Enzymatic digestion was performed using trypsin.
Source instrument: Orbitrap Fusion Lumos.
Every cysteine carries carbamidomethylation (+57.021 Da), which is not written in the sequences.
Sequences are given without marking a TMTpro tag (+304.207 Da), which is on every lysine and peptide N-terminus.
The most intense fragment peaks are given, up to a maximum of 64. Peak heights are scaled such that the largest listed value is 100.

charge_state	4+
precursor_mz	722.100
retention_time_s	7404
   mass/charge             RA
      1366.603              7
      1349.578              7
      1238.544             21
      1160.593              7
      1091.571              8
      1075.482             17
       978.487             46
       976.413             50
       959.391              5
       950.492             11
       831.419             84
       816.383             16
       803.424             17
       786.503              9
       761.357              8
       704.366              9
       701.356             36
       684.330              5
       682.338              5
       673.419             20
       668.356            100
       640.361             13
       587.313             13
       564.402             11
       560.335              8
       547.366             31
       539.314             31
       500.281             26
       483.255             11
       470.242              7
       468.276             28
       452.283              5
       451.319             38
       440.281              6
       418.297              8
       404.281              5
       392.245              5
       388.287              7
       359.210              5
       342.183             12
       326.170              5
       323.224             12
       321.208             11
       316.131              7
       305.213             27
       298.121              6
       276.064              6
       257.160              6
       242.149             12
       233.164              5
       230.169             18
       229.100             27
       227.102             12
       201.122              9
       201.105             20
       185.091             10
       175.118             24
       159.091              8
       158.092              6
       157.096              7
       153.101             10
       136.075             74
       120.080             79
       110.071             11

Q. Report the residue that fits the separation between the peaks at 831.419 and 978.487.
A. The difference is 147.068, which corresponds to phenylalanine (F), residue mass 147.068.

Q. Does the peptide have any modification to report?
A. No.

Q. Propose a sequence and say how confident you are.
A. YAEYFISPMLQYVCDNSPEVR
Reliability: very strong

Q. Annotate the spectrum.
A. {"120.080": "imm F", "136.075": "imm Y", "157.096": "int. SP-CO", "158.092": "y1-NH3", "175.118": "y1", "185.091": "int. SP", "201.105": "int. PM-CO", "201.122": "int. IS", "227.102": "int. PE", "229.100": "int. PM", "242.149": "int. LQ", "257.160": "y2-NH3", "276.064": "int. CD", "298.121": "int. SPM-H2O", "305.213": "intact tag", "316.131": "int. SPM", "326.170": "int. PEV", "342.183": "int. PML", "440.281": "a1", "468.276": "b1", "470.242": "int. PMLQ", "483.255": "y4-NH3", "500.281": "y4", "539.314": "b2", "587.313": "y5", "640.361": "a3", "668.356": "b3", "684.330": "y6-NH3", "701.356": "y6", "803.424": "a4", "816.383": "y7", "831.419": "b4", "950.492": "a5", "959.391": "y8-NH3", "976.413": "y8", "978.487": "b5", "1075.482": "y9", "1091.571": "b6", "1160.593": "b7-H2O", "1238.544": "y10", "1349.578": "y11-NH3", "1366.603": "y11"}

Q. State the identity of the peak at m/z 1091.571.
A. The peak at m/z 1091.571 is b6: the first 6 residues (YAEYFI), charge 1+.

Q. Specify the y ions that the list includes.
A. y1, y4, y5, y6, y7, y8, y9, y10 and y11.

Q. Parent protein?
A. Importin-5 (Ipo5, Q8BKC5), residues 902 to 922.